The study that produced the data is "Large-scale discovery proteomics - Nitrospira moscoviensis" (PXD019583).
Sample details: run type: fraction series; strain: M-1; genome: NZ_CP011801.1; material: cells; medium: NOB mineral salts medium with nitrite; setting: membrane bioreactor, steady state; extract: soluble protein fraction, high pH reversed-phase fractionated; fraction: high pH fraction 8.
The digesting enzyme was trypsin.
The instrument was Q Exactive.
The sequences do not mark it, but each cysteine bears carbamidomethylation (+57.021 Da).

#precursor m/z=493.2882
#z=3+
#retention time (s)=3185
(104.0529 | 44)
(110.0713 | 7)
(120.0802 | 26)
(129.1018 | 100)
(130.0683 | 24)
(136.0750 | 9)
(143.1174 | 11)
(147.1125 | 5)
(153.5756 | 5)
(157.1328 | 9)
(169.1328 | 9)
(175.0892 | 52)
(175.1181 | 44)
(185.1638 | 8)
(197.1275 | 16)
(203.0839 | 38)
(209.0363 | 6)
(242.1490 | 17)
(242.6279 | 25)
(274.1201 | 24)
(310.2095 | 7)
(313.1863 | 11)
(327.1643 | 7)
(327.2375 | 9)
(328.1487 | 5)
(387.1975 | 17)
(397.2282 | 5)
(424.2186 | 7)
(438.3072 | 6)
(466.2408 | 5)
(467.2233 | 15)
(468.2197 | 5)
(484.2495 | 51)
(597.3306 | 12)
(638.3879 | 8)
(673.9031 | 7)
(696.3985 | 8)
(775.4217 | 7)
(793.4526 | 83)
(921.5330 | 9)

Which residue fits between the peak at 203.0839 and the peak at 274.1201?
Gap of 71.0362 observed, consistent with residue mass 71.0371 for alanine (A).

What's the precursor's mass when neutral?
Take the m/z, subtract 1.00728, multiply what remains by 3, and you get 1476.843 Da.

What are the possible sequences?
MAALGIKPVLPPDR
Confidence in the match: near certain

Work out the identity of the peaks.
y7: 793.4526
a2: 175.0892
y4: 484.2495
imm. M: 104.0529
y1: 175.1181
b2: 203.0839
y4^2: 242.6279
b3: 274.1201
y3: 387.1975
int. ALG: 242.1490
int. PV: 197.1275
y4-NH3: 467.2233
y5: 597.3306
int. AALG: 313.1863
int. PV-CO: 169.1328
y12^2: 638.3879
y6: 696.3985
y13^2: 673.9031
int. PVL: 310.2095
int. IKPV: 438.3072
y7^2: 397.2282
y4-H2O: 466.2408